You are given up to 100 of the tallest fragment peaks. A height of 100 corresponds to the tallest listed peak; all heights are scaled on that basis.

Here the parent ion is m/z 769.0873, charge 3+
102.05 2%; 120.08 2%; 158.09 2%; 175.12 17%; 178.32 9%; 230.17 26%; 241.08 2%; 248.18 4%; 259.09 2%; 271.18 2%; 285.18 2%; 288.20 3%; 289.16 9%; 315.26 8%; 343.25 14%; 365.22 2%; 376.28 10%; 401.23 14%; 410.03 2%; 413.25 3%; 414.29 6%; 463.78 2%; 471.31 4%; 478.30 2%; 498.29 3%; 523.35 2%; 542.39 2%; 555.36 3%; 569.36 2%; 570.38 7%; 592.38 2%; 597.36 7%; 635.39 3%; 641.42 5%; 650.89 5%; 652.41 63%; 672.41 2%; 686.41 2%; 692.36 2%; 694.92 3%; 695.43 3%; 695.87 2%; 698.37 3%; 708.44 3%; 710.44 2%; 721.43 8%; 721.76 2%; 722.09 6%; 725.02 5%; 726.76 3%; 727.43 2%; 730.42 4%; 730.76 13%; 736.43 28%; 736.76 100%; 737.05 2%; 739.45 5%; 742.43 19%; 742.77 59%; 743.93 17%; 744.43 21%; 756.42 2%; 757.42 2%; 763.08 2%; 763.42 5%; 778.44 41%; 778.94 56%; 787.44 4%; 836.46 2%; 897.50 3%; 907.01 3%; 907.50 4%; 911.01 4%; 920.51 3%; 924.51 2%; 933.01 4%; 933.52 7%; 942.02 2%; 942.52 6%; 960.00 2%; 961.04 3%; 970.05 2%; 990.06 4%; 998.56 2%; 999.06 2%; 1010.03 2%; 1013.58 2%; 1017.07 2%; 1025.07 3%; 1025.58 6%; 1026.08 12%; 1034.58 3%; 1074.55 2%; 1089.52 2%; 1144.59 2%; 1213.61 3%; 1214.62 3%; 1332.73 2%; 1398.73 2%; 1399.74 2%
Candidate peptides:
1. [TMT6plex]-IAGVATTTSLRADS[Phospho]PPAVIR, confident
Formula: C94[13C]4H171N27[15N]O33P
Calculated mass: 2304.2406 Da
Precursor error: -0.2 ppm
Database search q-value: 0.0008
From protein: Nascent polypeptide-associated complex subunit alpha, muscle-specific form (Naca, P70670)
Order not shown by the fragments: T6-R11, P16-A17
Peaks accounted for: {"y1": 175.12, "y2": 288.20, "y5": 555.36, "y6": 652.41, "b1": 343.25, "b2": 414.29, "b3": 471.31, "b4": 570.38, "b5": 641.42, "b11^2": 650.89, "b12^2": 686.41, "b13^2": 743.93, "b17^2": 960.00, "y1-NH3": 158.09, "y2-NH3": 271.18, "y6-NH3": 635.39, "y7-H3PO4": 721.43, "y8-H3PO4": 836.46, "y9-H3PO4": 907.50, "y18-H3PO4^2": 897.50, "y19-H3PO4^2": 933.01, "b9-H2O": 1013.58, "b14-H3PO4^2": 778.44, "b17-H3PO4^2": 911.01, "a1": 315.26, "a4": 542.39, "parent-H3PO4^3": 736.43, "parent-H2O^3": 763.08, "parent-NH3^3": 763.42, "int. PPAV": 365.22, "int. PPAVI": 478.30, "cleaved tag": 230.17, "b13^2+i": 744.43, "b14-H3PO4^2+i": 778.94, "y19-H3PO4^2+i": 933.52}

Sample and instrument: Source species: Mus musculus. Sample conditions: strain: C57BL/6J; material: quadriceps muscle; extract: TiO2 phosphopeptide enrichment (acetyl-lysine flow-through); sex: female; mixed groups: young, aged, aged + Corylin, pooled reference. Digestion enzyme: trypsin. Spectrometer: Orbitrap Fusion Lumos.